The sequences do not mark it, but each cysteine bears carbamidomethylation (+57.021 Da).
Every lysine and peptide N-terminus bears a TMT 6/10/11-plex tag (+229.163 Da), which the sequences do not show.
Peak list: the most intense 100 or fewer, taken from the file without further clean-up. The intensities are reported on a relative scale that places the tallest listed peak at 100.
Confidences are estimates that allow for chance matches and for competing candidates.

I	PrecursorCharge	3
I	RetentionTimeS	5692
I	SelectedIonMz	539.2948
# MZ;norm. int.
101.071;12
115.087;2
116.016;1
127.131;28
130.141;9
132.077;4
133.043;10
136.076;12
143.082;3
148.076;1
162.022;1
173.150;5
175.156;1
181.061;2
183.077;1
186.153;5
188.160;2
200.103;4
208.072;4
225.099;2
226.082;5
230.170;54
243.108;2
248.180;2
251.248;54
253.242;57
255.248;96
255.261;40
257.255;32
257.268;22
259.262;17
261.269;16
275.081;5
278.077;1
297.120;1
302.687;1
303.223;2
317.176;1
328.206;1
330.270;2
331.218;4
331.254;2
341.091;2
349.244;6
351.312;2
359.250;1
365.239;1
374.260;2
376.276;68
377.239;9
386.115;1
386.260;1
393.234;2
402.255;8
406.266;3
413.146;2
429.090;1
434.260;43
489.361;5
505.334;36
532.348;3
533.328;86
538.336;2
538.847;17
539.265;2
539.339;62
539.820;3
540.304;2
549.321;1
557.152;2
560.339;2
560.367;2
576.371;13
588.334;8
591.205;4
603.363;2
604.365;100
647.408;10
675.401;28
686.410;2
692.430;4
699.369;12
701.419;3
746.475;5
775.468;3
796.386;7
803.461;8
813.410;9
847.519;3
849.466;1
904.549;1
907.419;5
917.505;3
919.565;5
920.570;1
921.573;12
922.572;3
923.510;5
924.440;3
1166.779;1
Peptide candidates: {"FGVAAQNCYK": "near certain, 99%"}
Mods: only the fixed ones | Molecular formula: C67[13C]8H116N16[15N]2O19S | Monoisotopic mass: 1614.8594 Da | Bond coverage: 8 of 9 | From protein: Triosephosphate isomerase (A0A3Q2DJX4) | Location: 58-67 | Residues whose order the peaks leave open: C8-Y9
Fragment ions:
- y1, 376.276
- y3, 699.369
- y4, 813.410
- b1, 377.239
- b2, 434.260
- b3, 533.328
- b4, 604.365
- b5, 675.401
- b6, 803.461
- b7, 917.505
- y1-NH3, 359.250
- y4-NH3, 796.386
- y5-NH3, 924.440
- a1, 349.244
- a2, 406.266
- a3, 505.334
- a4, 576.371
- a5, 647.408
- a6, 775.468
- AA-CO internal, 115.087
- AA internal, 143.082
- AQ internal, 200.103
- QN internal, 243.108
- NC internal, 275.081
- Imm-Q, 101.071
- Imm-C(cam), 133.043
- Imm-Y, 136.076
- tag ion, 230.170
- tag reporter, 127.131
- tag reporter, 130.141

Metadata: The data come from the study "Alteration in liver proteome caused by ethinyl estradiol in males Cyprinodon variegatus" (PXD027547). This sample is of Cyprinodon variegatus origin. Experimental condition: run type: fraction series; material: liver; sex: male; TMT mix: 5 ethinyl estradiol 100 ng/L pools and 5 solvent control (DMSO) pools; time: 7 days exposure. Digestion: trypsin. Source instrument: LTQ Orbitrap Elite.